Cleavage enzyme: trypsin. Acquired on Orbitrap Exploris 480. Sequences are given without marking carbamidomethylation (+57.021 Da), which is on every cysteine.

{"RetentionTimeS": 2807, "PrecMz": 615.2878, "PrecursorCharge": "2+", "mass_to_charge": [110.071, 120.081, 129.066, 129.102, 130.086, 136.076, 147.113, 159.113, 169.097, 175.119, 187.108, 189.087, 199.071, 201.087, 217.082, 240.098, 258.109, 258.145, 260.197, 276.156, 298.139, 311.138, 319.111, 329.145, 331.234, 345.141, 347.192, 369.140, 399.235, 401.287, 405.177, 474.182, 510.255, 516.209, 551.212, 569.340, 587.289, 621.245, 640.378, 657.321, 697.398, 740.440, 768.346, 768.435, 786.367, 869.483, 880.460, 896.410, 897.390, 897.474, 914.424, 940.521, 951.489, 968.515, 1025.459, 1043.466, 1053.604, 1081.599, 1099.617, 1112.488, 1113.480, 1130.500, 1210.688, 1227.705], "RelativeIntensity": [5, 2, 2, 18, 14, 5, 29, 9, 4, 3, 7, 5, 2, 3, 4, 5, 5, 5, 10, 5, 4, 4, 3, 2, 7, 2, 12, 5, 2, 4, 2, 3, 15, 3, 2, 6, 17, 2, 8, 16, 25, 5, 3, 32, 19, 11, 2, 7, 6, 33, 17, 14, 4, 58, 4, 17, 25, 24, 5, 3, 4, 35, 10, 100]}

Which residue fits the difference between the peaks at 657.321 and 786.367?
A gap of 129.046 fits glutamate (E), residue mass 129.043.

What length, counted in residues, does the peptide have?
It has 10 residues.

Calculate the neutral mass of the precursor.
1228.561 Da, obtained as 2 × (m/z − 1.00728).

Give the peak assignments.
y1+ = 147.113 | y2+ = 276.156 | y3+ = 347.192 | y4+ = 510.255 | y5+ = 657.321 | y6+ = 786.367 | y7+ = 914.424 | y8+ = 1043.466 | y9+ = 1130.500 | b2+ = 187.108 | y1-H2O+ = 129.102 | y1-NH3+ = 130.086 | y2-H2O+ = 258.145 | y7-H2O+ = 896.410 | y7-NH3+ = 897.390 | y8-H2O+ = 1025.459 | y9-H2O+ = 1112.488 | y9-NH3+ = 1113.480 | b2-H2O+ = 169.097 | b3-H2O+ = 298.139 | a2+ = 159.113 | int. SEQ = 345.141 | int. QEF = 405.177 | int. SEQE = 474.182 | F immonium = 120.081 | Y immonium = 136.076

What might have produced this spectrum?
- VSEQEFYAEK: confident